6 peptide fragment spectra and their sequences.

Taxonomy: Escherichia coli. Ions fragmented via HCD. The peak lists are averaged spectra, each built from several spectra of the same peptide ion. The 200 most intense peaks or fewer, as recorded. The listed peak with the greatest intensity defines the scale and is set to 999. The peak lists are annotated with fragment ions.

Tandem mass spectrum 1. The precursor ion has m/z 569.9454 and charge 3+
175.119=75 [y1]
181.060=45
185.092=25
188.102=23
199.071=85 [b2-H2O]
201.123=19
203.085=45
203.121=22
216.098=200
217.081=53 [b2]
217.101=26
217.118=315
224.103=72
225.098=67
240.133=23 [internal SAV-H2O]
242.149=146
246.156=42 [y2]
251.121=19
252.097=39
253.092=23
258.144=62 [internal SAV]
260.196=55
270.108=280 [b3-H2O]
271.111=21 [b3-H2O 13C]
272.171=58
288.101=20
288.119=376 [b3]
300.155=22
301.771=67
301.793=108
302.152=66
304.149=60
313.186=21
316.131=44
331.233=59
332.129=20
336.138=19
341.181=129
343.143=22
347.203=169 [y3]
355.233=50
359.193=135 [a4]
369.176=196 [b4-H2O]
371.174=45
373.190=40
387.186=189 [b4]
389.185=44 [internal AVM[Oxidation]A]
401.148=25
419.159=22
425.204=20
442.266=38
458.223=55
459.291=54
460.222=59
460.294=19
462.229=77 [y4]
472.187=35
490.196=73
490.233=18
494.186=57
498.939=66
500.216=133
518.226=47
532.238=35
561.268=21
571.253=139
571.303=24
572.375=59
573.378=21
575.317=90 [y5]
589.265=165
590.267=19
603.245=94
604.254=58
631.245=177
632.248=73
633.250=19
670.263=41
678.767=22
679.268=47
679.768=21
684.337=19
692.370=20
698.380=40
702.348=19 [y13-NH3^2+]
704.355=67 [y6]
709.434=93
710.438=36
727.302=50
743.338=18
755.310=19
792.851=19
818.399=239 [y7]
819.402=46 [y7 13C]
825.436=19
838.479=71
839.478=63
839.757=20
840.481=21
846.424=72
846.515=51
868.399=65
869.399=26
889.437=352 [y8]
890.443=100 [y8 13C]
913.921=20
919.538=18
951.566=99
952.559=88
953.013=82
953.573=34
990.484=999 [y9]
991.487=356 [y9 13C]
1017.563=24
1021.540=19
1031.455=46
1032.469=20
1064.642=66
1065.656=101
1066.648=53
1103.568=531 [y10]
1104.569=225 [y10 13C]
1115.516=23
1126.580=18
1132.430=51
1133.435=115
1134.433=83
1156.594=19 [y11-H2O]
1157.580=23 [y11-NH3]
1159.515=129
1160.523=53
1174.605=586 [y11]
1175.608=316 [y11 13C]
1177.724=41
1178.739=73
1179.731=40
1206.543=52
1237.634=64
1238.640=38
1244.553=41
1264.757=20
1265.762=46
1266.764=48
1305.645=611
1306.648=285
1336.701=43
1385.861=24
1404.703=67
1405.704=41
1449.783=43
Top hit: ESAVM[Oxidation]AITANELDTAR
ID confidence: confident, 99%
Competing matches: none
Chemical formula: C69H118N20O28S

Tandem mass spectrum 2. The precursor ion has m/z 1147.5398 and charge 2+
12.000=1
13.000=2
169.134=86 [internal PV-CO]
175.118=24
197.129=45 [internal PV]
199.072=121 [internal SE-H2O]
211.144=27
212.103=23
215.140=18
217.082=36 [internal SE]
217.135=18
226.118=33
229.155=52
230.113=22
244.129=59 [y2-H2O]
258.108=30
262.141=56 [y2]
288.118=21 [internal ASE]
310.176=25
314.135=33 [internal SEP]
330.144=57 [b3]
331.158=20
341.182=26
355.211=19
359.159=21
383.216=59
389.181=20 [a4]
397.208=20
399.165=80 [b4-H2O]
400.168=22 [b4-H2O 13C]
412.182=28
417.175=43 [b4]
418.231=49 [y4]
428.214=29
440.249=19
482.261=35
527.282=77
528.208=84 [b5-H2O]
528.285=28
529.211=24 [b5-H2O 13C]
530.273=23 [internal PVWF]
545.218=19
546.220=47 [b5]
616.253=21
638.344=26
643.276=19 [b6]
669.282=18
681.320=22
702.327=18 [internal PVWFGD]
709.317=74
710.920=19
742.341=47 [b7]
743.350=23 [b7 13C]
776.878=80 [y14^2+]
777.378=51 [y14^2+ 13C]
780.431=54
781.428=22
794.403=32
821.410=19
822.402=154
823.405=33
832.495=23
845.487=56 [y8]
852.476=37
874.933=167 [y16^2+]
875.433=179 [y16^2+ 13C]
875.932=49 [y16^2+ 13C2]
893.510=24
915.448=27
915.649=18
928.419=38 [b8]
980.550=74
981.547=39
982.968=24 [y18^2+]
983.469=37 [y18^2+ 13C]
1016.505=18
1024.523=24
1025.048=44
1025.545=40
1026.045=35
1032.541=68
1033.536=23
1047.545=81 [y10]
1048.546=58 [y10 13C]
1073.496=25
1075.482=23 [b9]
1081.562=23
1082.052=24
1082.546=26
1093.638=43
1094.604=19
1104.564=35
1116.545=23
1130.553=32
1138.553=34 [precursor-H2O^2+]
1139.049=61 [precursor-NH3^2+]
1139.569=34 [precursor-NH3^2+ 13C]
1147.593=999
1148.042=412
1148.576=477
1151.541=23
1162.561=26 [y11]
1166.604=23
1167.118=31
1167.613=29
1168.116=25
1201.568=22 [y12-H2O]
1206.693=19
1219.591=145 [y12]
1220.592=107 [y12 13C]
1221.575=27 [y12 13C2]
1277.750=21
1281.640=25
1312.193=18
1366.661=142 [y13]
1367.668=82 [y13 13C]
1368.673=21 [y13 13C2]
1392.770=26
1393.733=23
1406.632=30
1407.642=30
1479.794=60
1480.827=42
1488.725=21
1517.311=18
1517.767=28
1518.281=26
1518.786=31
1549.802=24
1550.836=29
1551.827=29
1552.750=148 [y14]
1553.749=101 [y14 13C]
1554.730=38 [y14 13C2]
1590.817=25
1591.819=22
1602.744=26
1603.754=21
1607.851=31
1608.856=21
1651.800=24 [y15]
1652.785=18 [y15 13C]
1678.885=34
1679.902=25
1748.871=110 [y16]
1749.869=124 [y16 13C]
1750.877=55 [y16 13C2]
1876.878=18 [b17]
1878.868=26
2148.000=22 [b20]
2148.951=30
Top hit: E[Glu->pyro-Glu]FASEPVWFGDSDRASLGVDK
ID confidence: confident, 99%
Competing matches: none
Chemical formula: C103H148N26O34

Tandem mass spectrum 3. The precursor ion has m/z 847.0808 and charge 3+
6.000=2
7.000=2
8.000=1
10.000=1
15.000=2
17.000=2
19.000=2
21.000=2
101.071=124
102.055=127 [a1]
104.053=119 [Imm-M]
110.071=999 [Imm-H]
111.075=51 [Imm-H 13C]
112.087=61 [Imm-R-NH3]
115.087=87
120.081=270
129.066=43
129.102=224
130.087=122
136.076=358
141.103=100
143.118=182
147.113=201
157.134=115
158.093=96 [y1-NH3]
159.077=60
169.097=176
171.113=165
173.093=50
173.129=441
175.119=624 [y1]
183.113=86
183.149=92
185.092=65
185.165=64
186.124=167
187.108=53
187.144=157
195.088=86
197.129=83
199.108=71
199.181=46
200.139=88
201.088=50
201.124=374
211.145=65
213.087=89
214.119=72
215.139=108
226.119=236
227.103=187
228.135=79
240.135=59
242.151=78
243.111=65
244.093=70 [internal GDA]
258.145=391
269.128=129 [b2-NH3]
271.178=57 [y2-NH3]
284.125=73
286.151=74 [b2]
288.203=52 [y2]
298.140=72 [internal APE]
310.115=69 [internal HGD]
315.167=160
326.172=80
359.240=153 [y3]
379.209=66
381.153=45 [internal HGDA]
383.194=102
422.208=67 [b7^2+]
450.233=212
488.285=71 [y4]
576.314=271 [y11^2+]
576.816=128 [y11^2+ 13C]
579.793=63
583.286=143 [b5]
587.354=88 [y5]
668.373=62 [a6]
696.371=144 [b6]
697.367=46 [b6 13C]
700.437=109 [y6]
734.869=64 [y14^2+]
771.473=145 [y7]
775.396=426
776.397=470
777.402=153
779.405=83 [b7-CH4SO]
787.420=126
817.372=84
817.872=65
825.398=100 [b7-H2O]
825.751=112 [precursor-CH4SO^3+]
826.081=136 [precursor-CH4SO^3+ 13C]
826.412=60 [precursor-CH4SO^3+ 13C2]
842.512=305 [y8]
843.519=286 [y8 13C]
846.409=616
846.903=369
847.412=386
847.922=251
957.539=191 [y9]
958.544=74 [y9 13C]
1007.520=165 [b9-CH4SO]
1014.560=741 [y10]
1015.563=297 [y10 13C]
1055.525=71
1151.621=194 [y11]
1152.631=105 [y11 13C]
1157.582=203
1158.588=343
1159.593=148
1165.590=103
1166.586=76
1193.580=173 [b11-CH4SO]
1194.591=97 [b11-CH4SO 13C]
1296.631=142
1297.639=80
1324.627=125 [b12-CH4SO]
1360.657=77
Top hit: ERAPELM[Oxidation]IDGEMHGDAALVEAIR
ID confidence: confident, 98%
Competing matches: none
Chemical formula: C106H175N31O37S2

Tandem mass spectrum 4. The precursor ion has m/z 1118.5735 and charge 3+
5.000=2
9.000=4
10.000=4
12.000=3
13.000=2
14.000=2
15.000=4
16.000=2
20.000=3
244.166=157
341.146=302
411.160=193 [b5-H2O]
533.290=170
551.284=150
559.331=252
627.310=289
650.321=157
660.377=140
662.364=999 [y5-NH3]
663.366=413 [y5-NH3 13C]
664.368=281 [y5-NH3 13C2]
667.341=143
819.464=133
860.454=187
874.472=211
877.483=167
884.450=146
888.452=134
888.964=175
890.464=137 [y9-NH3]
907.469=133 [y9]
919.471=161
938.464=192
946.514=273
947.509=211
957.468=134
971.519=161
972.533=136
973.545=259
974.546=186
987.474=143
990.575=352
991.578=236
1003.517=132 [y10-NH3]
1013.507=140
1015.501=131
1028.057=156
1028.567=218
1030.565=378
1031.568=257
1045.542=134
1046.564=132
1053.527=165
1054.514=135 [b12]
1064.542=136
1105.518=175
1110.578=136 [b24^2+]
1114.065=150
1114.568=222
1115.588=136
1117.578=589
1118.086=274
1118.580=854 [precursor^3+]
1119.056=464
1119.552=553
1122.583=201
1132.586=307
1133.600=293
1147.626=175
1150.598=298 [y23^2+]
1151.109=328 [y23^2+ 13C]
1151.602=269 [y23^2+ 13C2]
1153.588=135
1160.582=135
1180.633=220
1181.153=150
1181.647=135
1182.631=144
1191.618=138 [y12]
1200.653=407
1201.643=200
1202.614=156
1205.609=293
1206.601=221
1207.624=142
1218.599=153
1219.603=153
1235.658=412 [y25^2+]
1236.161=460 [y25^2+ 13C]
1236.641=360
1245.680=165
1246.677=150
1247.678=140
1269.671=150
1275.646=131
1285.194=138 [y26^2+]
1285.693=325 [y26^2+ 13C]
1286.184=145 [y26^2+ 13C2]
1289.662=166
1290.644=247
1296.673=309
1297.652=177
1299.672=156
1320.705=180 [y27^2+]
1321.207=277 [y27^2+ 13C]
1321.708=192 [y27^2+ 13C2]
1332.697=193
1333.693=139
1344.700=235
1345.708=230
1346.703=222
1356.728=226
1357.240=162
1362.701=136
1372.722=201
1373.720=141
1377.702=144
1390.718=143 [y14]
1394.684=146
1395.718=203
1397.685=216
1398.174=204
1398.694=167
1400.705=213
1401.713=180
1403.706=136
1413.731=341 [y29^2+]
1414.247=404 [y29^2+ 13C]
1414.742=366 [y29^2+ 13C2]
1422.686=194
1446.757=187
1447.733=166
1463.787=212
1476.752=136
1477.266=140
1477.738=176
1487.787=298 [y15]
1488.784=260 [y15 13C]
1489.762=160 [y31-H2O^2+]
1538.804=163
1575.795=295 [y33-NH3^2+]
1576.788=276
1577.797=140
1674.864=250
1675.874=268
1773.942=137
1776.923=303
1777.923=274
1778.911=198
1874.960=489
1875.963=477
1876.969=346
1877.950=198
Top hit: EGGNAVDAAVAVGYALAVTHPQAGNLGGGGFMLIR
ID confidence: fairly confident, 90%
Competing matches: none
Chemical formula: C147H233N43O45S

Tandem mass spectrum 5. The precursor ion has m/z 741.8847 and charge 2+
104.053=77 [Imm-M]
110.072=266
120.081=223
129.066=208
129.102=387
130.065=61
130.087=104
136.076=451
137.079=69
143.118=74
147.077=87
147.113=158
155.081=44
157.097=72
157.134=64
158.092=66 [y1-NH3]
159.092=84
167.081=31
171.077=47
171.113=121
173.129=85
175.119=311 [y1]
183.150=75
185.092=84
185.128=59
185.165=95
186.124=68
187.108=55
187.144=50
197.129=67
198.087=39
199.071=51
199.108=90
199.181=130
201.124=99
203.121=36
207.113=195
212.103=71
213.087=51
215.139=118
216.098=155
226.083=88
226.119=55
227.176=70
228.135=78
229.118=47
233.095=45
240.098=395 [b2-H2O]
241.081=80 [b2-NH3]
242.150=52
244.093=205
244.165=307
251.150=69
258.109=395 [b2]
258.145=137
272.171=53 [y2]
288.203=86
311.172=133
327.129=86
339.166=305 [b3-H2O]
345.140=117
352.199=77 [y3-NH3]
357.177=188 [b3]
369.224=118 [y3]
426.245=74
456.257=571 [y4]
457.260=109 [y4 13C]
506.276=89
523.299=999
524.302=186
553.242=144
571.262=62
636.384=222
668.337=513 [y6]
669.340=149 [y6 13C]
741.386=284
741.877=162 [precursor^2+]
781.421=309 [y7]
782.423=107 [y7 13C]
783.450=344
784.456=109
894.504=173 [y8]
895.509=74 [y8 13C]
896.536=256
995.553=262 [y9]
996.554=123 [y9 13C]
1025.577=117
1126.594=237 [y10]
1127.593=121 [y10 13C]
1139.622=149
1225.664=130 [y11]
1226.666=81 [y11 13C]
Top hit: EQVMTILPDSPPR
ID confidence: confident, 99%
Competing matches: none
Chemical formula: C64H107N17O21S

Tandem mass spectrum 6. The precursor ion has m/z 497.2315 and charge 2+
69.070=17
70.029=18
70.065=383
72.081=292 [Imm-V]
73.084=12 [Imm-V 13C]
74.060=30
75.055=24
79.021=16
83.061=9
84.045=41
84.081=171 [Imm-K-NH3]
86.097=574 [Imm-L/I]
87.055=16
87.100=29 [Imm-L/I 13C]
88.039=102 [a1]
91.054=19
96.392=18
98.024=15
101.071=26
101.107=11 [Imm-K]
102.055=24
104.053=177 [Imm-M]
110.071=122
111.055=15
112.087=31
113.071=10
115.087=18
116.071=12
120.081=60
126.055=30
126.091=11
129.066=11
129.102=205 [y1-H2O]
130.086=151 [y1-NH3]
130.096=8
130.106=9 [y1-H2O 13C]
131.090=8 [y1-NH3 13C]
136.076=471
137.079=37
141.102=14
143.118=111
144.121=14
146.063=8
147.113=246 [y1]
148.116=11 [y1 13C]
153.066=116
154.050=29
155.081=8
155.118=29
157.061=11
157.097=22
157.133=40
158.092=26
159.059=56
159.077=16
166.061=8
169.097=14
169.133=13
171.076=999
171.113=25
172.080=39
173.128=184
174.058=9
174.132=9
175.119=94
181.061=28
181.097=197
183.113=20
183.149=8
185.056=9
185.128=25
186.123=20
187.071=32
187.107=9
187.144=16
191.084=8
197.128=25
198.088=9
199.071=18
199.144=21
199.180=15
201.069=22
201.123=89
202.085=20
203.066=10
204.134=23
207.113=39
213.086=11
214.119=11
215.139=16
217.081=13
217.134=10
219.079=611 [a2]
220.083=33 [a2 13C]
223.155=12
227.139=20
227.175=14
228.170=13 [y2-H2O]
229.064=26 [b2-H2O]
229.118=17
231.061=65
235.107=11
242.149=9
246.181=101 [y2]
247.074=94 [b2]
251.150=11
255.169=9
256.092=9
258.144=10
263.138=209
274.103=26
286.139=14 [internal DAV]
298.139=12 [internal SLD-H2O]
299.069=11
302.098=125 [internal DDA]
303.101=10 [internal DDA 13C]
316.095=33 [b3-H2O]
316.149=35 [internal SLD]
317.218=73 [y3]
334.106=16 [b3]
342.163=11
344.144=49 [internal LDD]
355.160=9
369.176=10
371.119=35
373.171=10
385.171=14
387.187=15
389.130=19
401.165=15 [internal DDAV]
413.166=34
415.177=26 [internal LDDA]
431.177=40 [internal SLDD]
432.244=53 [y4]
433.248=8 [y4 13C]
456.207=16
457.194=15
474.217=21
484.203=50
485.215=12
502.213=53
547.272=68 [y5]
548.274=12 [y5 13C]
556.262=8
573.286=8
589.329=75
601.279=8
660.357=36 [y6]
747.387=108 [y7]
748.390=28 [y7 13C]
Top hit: DMSLDDAVK
ID confidence: confident, 99%
Competing matches: none
Chemical formula: C40H68N10O17S